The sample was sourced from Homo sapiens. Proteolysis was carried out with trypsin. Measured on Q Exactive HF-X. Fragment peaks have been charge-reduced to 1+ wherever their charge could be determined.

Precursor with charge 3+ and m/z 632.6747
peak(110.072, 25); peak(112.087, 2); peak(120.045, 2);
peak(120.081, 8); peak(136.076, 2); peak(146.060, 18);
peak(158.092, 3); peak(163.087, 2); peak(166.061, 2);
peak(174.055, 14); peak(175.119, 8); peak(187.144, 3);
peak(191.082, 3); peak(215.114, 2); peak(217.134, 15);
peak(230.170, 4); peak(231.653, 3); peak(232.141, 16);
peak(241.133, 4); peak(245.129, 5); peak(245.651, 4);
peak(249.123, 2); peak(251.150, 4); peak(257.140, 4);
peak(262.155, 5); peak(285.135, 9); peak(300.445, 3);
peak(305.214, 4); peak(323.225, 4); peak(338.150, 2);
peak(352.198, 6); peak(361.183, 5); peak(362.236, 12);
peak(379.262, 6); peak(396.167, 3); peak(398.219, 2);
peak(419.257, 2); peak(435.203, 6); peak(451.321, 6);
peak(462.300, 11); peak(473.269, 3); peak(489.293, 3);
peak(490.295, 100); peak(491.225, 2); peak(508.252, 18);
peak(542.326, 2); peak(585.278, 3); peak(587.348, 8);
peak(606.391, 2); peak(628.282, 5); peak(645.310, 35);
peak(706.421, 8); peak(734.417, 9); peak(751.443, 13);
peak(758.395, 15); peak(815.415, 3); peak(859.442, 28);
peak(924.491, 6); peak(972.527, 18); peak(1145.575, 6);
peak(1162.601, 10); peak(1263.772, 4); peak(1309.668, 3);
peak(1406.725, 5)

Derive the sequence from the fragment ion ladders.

With a charge of 3+, the precursor at m/z 632.6747 amounts to 1895.002 Da as a neutral molecule.

y ions: C-terminus first, starting mass water plus a proton (19.018):
y1 175.119: +156.101 = R
y2 232.141: +57.022 = G
y3 361.183: +129.042 = E
y4 508.252: +147.069 = F
y5 645.310: +137.058 = H
y6 758.395: +113.085 = L/I
y7 859.442: +101.047 = T
y8 972.527: +113.085 = L/I
y9 1162.601: +190.074 = W(+3.99)
y10 1309.668: +147.067 = F
y11 1406.725: +97.057 = P
End of the y ladder to MH+: 489.28 = a gap that may be A + N, or G + Q, after taking off the terminal +304.21 (this step gives no order)

b-ion series, N-terminus onward, starting at 1.007 (a proton):
b1 362.236: +361.229 = G with the terminal +304.21
b2 490.295: +128.059 = Q
b3 587.348: +97.053 = P
b4 734.417: +147.069 = F
b5 924.491: +190.074 = W(+3.99)

Match = (+304.21)-GQPFW(+3.99)LTLHFEGR, mass (calc.) = 1895.001 Da. The mass differences alone cannot distinguish L from I.

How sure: good
Peak labels: 110.072 (imm(H)) | 112.087 (imm(R-NH3)) | 120.081 (imm(F)) | 158.092 (y1-NH3) | 175.119 (y1) | 215.114 (y2-NH3) | 217.134 (PF-CO internal) | 232.141 (y2) | 245.129 (PF internal) | 251.150 (LH internal) | 257.140 (HF-CO internal) | 285.135 (HF internal) | 305.214 (tag ion) | 338.150 (FW(+3.99) internal) | 352.198 (TLH internal) | 361.183 (y3) | 362.236 (b1) | 398.219 (LHF internal) | 435.203 (PFW(+3.99) internal) | 462.300 (a2) | 473.269 (b2-NH3) | 490.295 (b2) | 491.225 (y4-NH3) | 508.252 (y4) | 587.348 (b3) | 628.282 (y5-NH3) | 645.310 (y5) | 706.421 (a4) | 734.417 (b4) | 758.395 (y6) | 859.442 (y7) | 924.491 (b5) | 972.527 (y8) | 1145.575 (y9-NH3) | 1162.601 (y9) | 1309.668 (y10) | 1406.725 (y11)